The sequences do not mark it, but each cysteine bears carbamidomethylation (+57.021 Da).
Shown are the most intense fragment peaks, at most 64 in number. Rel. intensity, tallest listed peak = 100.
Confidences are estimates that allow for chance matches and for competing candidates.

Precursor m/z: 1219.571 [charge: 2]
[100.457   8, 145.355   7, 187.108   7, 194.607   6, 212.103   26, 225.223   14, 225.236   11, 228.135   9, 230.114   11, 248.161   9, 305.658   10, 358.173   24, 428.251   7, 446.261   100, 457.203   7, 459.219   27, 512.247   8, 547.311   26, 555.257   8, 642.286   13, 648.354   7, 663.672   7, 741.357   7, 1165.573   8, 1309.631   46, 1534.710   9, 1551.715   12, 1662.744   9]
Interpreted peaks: y4 (446.261) | y13 (1309.631) | b4 (459.219) | y5 (547.311) | b2-18 (212.103) | b3 (358.173) | b6-18 (642.286) | y15 (1551.715) | b2 (230.114) | y2 (248.161) | int. VQ (228.135) | y16-17 (1662.744) | y15-17 (1534.710) | y11 (1165.573) | b5-18 (555.257) | y6 (648.354) | b7-18 (741.357) | y4-18 (428.251) | int. SV (187.108)
Proposed peptide: (+43.01)-SVQTNSVQNQGSSSQNTTTPTTK, weak
Precursor neutral mass: 2437.127 Da

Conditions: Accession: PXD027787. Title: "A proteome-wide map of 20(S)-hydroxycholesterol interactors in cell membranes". Sample from Mus musculus. Biotinylated probe pulldowns from NIH3T3 cell lysates; on-bead reduction, alkylation and trypsin digestion; C18 stage-tip desalting; TMT6/TMT10 labelling or label-free; Orbitrap Eclipse with real-time search and Q Exactive HF. Experimental condition: strain: NIH3T3; material: cell lysate; extract: biotinylated 20(S)-hydroxycholesterol probe pulldown. Digestion was done with trypsin. Precursors were fragmented using HCD.